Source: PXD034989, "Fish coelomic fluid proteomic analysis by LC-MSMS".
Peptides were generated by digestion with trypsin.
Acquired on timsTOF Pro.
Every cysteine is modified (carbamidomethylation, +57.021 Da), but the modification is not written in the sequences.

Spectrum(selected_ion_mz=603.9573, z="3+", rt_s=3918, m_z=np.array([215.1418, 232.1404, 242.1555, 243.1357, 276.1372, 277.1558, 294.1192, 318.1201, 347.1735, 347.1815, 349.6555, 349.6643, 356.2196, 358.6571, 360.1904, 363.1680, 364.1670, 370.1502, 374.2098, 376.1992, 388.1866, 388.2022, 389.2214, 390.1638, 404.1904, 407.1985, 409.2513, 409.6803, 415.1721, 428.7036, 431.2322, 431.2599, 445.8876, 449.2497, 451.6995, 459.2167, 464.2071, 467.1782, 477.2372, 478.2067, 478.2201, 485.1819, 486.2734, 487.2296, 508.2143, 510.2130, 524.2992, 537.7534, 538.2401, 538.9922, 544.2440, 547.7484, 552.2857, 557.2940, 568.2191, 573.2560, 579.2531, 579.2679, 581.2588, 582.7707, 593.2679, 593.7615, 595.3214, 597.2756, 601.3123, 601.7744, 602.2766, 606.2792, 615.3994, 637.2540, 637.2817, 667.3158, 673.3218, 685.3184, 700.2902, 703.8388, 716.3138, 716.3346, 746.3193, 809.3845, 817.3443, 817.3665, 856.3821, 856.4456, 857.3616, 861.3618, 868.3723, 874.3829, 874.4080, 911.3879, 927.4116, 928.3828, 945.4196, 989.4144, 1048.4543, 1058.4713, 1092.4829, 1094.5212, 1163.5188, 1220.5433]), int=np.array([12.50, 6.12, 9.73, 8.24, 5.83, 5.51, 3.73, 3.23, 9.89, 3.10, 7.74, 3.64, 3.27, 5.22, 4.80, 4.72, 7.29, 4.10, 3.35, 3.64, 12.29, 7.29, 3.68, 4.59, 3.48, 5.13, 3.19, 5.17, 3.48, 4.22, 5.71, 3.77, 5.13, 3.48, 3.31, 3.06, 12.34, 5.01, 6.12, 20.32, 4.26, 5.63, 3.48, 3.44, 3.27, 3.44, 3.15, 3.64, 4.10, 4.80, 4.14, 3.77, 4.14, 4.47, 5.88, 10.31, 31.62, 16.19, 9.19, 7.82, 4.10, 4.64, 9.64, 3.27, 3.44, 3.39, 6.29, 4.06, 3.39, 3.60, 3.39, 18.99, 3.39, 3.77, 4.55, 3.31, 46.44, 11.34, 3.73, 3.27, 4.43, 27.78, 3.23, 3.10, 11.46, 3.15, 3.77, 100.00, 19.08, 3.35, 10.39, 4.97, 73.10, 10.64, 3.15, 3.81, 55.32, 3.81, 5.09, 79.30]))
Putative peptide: ELYALGAFAGTHTMDGR
Posterior probability: 0.99
Other contenders: nothing close
PTMs: none
Molecular formula: C79H120N22O25S
Calculated mass: 1808.8516 Da
Mass error: -0.8 ppm
Matched intensity: 64%
Backbone bonds with an ion: 13 of 16
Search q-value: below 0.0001
Protein: Biotinidase (LOC116066871, A0A8C9ZR97)
Peak annotations:
215.1418: a2+
232.1404: y2+
243.1357: b2+
277.1558: LY internal
347.1735: y3+
349.6555: y6-H2O++
358.6571: y6++
388.1866: b3-H2O+
459.2167: b4-H2O+
464.2071: y9-H2O++
477.2372: b4+
478.2067: y4+
485.1819: HTMD internal
537.7534: y10-H2O++
538.2401: y10-NH3++
573.2560: y11-H2O++
579.2531: y5+
601.7744: y12-H2O++
667.3158: y13++
716.3138: y6+
809.3845: b16-H2O++
817.3665: y7+
856.3821: y8-H2O+
857.3616: y8-NH3+
874.3829: y8+
927.4116: y9-H2O+
928.3828: y9-NH3+
945.4196: y9+
1092.4829: y10+
1163.5188: y11+
1220.5433: y12+